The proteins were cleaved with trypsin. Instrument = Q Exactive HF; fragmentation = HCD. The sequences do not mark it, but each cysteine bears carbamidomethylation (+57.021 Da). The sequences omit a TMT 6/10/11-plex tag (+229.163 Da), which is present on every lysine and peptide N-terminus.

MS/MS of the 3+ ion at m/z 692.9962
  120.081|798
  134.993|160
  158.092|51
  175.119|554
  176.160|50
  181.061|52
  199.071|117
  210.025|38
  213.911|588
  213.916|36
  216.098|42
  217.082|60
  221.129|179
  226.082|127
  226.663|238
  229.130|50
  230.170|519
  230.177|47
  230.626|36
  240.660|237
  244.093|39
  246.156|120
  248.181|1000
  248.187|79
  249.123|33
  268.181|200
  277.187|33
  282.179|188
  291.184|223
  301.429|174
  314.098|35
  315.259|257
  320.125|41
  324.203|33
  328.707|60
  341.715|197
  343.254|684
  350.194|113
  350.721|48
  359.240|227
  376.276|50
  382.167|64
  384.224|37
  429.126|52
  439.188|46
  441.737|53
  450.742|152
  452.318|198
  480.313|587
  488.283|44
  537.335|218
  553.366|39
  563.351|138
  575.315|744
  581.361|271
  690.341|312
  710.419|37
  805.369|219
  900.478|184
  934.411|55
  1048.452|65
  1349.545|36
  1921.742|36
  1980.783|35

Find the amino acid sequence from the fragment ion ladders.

Precursor m/z 692.9962, charge 3+, neutral mass 2075.967 Da.

Beginning at water plus a proton (19.018), read the y ions from the C-terminus:
y1 175.119: +156.101 = R
y2 246.156: +71.037 = A
y3 359.240: +113.084 = L/I
y4 488.283: +129.043 = E
y5 575.315: +87.032 = S
y6 690.341: +115.026 = D
y7 805.369: +115.028 = D
y8 934.411: +129.042 = E
y9 1048.452: +114.041 = N
y ion 1349.545: +301.093 = a gap that could be D + W
From the last y ion to the intact peptide (MH+): 727.43 = a stretch of undetermined residues

Take a proton (1.007) as the start and read the b series from the N-terminus:
b1 343.254: +342.247 = L/I with the terminal +229.16
b2 480.313: +137.059 = H
b3 581.361: +101.048 = T
b ion 900.478: +319.117 = a stretch of undetermined residues

Joining the ladders at b 581.361 and y 1349.545: 147.08 = F
Joining the ladders at b 900.478 and y 1349.545: 172.04 = a gap that could be D + G
Joining the ladders at b 900.478 and y 1048.452: 129.05 = E

Reading, N- to C-terminus: LHTF<172.04>ENEDDSELAR (unresolved stretches are given as masses). Leu and Ile weigh the same, so both are written L.

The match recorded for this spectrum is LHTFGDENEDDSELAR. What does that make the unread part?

GD weighs 172.048, for the gap of 172.04.
Its calculated mass is 2075.960 Da, and the precursor gives 2075.967.

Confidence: almost certain
Fragment ions:
imm. F 120.081
y1-NH3 158.092
y1 175.119
int. SE-H2O 199.071
int. EN-CO 216.098
int. SE 217.082
int. TF-CO 221.129
int. EN-H2O 226.082
y2-NH3 229.130
whole tag 230.170
b2^2+ 240.660
int. EN 244.093
y2 246.156
int. TF 249.123
b3-H2O^2+ 282.179
b3^2+ 291.184
a1 315.259
int. FGD 320.125
b1 343.254
y3 359.240
b5-H2O^2+ 384.224
b6-H2O^2+ 441.737
b6^2+ 450.742
a2 452.318
b2 480.313
y4 488.283
a3 553.366
b3-H2O 563.351
y5 575.315
b3 581.361
y6 690.341
b4-H2O 710.419
y7 805.369
b6 900.478
y8 934.411
y9 1048.452
y12 1349.545